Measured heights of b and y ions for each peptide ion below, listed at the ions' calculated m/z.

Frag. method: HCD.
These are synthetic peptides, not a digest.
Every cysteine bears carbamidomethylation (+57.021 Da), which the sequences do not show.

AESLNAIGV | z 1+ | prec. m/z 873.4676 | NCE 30
201.087,160 <b2>
288.119,270 <b3>
288.192,100 <y3>
401.203,70 <b4>
473.272,40 <y5>
515.246,240 <b5>
586.283,999 <b6>
699.367,220 <b7>
756.389,40 <b8>

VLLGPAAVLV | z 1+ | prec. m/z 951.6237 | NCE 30
213.160,153 <b2>
326.244,71 <b3>
383.265,153 <b4>
551.355,275 <b6>
569.366,214 <y6>
622.392,999 <b7>
626.387,102 <y7>
721.461,632 <b8>
739.471,71 <y8>
834.545,92 <b9>

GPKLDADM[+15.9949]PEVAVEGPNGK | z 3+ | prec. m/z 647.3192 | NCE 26
155.081,10 <b2>
204.134,30 <y2>
283.176,60 <b3>
349.179,50 <b7^2+>
350.685,50 <y7^2+>
386.203,20 <y8^2+>
396.261,30 <b4>
415.230,110 <y4>
422.697,360 <b8^2+>
435.738,20 <y9^2+>
471.223,50 <b9^2+>
472.251,490 <y5>
511.287,70 <b5>
535.745,420 <b10^2+>
548.785,699 <y11^2+>
582.325,60 <b6>
585.279,280 <b11^2+>
601.294,539 <y6>
620.798,240 <b12^2+>
622.303,50 <y12^2+>
670.332,100 <b13^2+>
697.352,330 <b7>
700.362,519 <y7>
734.853,40 <b14^2+>
771.400,999 <y8>
844.387,879 <b8>
870.468,599 <y9>
893.438,20 <y17^2+>
999.511,90 <y10>
1070.482,130 <b10>
1096.563,380 <y11>
1169.551,50 <b11>
1240.588,50 <b12>

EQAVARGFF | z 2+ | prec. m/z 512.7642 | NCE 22
166.086,330 <y1>
258.108,190 <b2>
313.155,30 <y2>
329.146,80 <b3>
348.695,40 <y6^2+>
370.176,30 <y3>
384.214,90 <y7^2+>
428.214,40 <b4>
430.225,50 <b8^2+>
448.243,30 <y8^2+>
526.277,190 <y4>
597.314,999 <y5>
655.352,20 <b6>
696.383,370 <y6>
712.374,10 <b7>
767.420,759 <y7>
859.442,60 <b8>

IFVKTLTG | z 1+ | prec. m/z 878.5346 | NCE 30
261.160,999 <b2>
360.228,340 <b3>
488.323,190 <b4>
519.314,390 <y5>
589.371,579 <b5>
618.382,140 <y6>
702.455,310 <b6>
803.503,190 <b7>

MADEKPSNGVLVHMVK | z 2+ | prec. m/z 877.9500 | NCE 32
147.113,70 <y1>
203.085,160 <b2>
246.181,80 <y2>
318.112,470 <b3>
377.222,160 <y3>
447.154,260 <b4>
514.281,370 <y4>
575.249,70 <b5>
590.829,100 <y11^2+>
613.349,140 <y5>
654.876,70 <y12^2+>
689.843,270 <b13^2+>
719.398,130 <y13^2+>
726.433,80 <y6>
755.363,110 <b14^2+>
804.897,130 <b15^2+>
1083.598,70 <y10>
1180.651,999 <y11>
1241.620,120 <b12>

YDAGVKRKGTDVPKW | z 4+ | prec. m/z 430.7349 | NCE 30
205.097,490 <y1>
215.626,80 <y3^2+>
279.098,150 <b2>
333.192,120 <y2>
397.875,40 <b11^3+>
430.245,589 <y3>
430.898,50 <b12^3+>
457.602,220 <y12^3+>
463.249,20 <b13^3+>
481.281,539 <y13^3+>
519.623,999 <y14^3+>
529.313,70 <y4>
596.309,160 <b11^2+>
607.854,90 <y10^2+>
634.320,70 <b6>
645.844,130 <b12^2+>
657.388,20 <y11^2+>
685.899,200 <y12^2+>